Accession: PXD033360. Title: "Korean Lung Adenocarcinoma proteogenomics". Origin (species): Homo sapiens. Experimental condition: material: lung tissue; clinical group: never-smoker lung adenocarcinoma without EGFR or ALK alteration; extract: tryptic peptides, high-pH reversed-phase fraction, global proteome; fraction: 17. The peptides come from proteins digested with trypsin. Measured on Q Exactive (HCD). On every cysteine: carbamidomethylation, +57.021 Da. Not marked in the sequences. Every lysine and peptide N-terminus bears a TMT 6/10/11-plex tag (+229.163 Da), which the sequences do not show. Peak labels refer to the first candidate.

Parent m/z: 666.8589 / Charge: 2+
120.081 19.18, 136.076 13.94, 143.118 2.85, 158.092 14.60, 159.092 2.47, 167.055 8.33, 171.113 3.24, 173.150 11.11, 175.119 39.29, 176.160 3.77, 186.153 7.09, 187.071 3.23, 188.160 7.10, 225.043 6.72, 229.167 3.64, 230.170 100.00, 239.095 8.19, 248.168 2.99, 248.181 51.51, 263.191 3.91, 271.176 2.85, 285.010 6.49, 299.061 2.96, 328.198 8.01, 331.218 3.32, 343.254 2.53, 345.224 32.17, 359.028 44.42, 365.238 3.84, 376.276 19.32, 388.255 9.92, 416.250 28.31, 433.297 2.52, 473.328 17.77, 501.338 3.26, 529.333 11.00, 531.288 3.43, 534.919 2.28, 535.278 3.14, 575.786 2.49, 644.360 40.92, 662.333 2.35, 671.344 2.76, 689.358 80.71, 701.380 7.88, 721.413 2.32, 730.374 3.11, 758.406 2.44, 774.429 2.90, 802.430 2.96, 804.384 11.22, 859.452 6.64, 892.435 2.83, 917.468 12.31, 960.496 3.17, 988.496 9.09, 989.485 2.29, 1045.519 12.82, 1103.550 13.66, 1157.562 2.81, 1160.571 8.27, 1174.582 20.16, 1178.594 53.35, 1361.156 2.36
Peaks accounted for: 175.119 is y1 +R; 345.224 is y3 +GL; 531.288 is y5 +GE; 689.358 is y7 +GT; 804.384 is y8 +D; 917.468 is y9 +I; 416.250 is b1 +W; 529.333 is b2 +I; 644.360 is b3 +D; 701.380 is b4 +G; 802.430 is b5 +T; 859.452 is b6 +G; 988.496 is b7 +E; 1045.519 is b8 +G; 158.092 is y1-NH3; 271.176 is y2-NH3; 328.198 is y3-NH3; 671.344 is y7-H2O; 388.255 is a1; 501.338 is a2; 774.429 is a5; 960.496 is a7; 143.118 is internal GL-CO; 171.113 is internal GL; 187.071 is internal GE; 159.092 is imm W; 230.170 is intact tag
Match: WIDGTGEGLR
ID confidence: firm
Could also be: nothing close
Formula: C56[13C]4H94N15[15N]O18; Calculated monoisotopic mass: 1331.7037 Da; Explained intensity: 55%; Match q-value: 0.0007; Organism: Homo sapiens; Observed mass: 1331.703 Da